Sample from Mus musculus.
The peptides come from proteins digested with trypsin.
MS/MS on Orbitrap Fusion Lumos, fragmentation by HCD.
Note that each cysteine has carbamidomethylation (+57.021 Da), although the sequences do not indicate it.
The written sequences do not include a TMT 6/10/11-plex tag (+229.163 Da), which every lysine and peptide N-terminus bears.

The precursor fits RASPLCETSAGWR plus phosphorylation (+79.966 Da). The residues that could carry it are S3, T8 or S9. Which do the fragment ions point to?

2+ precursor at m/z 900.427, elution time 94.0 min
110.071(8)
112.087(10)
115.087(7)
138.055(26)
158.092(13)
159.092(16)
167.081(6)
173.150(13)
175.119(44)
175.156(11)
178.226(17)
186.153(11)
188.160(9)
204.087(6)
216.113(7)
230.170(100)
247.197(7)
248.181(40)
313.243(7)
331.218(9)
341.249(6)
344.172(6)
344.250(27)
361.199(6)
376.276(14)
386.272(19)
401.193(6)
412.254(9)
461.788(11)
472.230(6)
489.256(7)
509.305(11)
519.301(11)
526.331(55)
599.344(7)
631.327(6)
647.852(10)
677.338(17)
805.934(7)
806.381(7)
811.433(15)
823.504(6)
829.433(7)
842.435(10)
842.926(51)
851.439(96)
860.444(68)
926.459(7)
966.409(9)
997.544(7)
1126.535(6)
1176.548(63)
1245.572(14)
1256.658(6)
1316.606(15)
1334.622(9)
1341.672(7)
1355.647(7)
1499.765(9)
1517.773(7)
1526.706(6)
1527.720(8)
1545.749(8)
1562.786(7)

ion(s): y6 at 677.338, y8 at 966.409 and y10 at 1176.548 | fits: S3 | does not fit: T8. When tested against y6 at 677.338, y8 at 966.409 and y10 at 1176.548, the placement at S3 holds and the placement at S9 does not. The modification is located at S3, i.e. RAS(ph)PLCETSAGWR.

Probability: 99%
Peak assignments:
| m/z | ion |
|---|---|
| 230.170 | tag ion |
| 851.439 | precursor-H3PO4²⁺ |
| 1176.548 | y10 |
| 526.331 | b3-H3PO4 |
| 175.119 | y1 |
| 386.272 | b1 |
| 677.338 | y6 |
| 159.092 | immonium W |
| 1316.606 | y12-H3PO4 |
| 1245.572 | y11-H3PO4 |
| 158.092 | y1-NH3 |
| 112.087 | immonium R-NH3 |
| 966.409 | y8 |
| 489.256 | y4 |
| 806.381 | y7 |
| 1341.672 | b11-H3PO4 |
| 401.193 | y3-NH3 |
| 344.172 | y2-NH3 |
| 472.230 | y4-NH3 |
| 361.199 | y2 |